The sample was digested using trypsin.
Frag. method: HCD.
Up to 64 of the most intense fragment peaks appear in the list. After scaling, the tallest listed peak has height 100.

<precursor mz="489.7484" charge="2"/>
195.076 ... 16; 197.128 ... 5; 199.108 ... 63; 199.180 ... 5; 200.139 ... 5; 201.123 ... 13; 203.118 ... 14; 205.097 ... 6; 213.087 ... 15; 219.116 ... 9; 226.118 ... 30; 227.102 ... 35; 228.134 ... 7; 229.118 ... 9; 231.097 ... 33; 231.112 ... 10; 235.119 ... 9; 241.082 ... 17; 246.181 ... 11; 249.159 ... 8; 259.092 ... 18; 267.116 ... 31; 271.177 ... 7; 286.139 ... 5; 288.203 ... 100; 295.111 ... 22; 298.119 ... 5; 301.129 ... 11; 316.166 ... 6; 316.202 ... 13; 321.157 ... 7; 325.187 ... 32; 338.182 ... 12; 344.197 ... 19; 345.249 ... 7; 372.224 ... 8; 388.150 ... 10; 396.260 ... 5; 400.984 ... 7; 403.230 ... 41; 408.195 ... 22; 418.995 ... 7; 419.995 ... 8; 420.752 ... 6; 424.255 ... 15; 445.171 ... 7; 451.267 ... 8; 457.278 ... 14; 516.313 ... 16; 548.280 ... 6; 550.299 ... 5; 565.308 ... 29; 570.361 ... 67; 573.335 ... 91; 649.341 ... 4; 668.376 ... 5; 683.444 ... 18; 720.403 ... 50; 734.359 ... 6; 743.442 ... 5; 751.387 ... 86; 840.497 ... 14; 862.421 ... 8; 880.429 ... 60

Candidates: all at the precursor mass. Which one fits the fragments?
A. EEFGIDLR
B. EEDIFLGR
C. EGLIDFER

A
b and y ions with a match: 6 for A, 2 for B and 0 for C.

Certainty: secure, 99%
Annotation:
- 231.097: a2
- 241.082: b2-H2O
- 259.092: b2
- 271.177: y2-NH3
- 286.139: int GID
- 288.203: y2
- 388.150: b3-H2O
- 403.230: y3
- 445.171: b4-H2O
- 516.313: y4
- 573.335: y5
- 720.403: y6
Likely also present: M[Oxidation]FLPQVVK (2+), giving y2 246.181, b2 295.111, y3 345.249, b3 408.195, y5 570.361, y6 683.444